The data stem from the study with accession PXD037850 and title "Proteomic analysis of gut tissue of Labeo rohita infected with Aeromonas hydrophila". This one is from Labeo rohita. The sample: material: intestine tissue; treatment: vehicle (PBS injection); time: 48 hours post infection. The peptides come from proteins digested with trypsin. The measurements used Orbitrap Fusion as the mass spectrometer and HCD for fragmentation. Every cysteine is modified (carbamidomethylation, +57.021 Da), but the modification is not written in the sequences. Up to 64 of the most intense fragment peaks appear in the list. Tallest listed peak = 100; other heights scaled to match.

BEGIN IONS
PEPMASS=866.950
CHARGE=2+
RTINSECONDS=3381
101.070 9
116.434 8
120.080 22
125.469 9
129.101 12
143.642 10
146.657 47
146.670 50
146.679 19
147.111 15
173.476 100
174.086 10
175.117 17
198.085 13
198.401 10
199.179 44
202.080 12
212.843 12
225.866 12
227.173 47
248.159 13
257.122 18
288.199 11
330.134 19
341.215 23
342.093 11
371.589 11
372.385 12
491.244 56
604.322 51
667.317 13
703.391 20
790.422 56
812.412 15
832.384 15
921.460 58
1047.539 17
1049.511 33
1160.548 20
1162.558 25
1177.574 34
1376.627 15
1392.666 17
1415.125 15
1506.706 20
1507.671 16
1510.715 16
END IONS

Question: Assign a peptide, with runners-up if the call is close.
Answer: ILNSQQQMSVLDQTK
Conf.: almost certain, 99%

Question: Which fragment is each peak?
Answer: 101.07 = immonium Q; 129.10 = y1-H2O; 147.11 = y1; 174.09 = internal NS-CO; 199.18 = a2; 202.08 = internal NS; 227.17 = b2; 248.16 = y2; 257.12 = internal QQ; 330.13 = internal NSQ; 341.22 = b3; 491.24 = y4; 604.32 = y5; 703.39 = y6; 790.42 = y7; 812.41 = b7; 921.46 = y8; 1049.51 = y9; 1160.55 = y10-NH3; 1177.57 = y10; 1392.67 = y12; 1506.71 = y13

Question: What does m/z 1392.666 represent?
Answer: m/z 1392.666 represents y12, namely the last 12 residues (SQQQMSVLDQTK), charge 1+.

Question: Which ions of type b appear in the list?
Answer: b2, b3 and b7.

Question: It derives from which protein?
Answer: Talin-1 isoform X1 (ROHU_010429, A0A498LW71), residues 1709 to 1723 (shared; other genes: 1).